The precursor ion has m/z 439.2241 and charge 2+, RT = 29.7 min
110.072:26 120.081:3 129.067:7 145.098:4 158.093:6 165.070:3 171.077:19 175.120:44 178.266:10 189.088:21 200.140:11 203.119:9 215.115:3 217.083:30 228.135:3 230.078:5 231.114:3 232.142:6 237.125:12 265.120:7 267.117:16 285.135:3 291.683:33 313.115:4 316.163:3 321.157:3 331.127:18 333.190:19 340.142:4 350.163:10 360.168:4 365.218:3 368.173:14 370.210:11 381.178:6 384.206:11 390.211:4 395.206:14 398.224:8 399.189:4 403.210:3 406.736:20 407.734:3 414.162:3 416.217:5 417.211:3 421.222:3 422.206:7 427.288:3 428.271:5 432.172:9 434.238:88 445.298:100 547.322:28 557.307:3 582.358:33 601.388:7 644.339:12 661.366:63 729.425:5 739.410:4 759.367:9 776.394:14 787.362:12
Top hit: TDNITTGR
Probability: 99%
Molecular formula: C34H60N12O15
Monoisotopic mass: 876.4301 Da
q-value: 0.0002
Protein: CTP synthase (pyrG, Q2K871)
Protein positions: 86-93
Measured neutral mass: 876.434 Da
Ion assignments:
175.120  y1
232.142  y2
333.190  y3
434.238  y4
547.322  y5
661.366  y6
776.394  y7
217.083  b2
331.127  b3
158.093  y1-NH3
215.115  y2-NH3
316.163  y3-NH3
417.211  y4-NH3
644.339  y6-NH3
759.367  y7-NH3
313.115  b3-H2O
189.088  a2
200.140  internal NI-CO
228.135  internal NI
230.078  internal DN

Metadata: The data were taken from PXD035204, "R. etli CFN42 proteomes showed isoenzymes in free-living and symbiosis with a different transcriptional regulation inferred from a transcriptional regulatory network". The sample was obtained from Rhizobium etli CFN 42. Sample details: strain: CFN42; material: bacteroids from root nodules; setting: symbiosis with Phaseolus vulgaris; time: 18 days post-inoculation. Peptides were produced with trypsin as the protease. Run on LTQ, fragmented with HCD.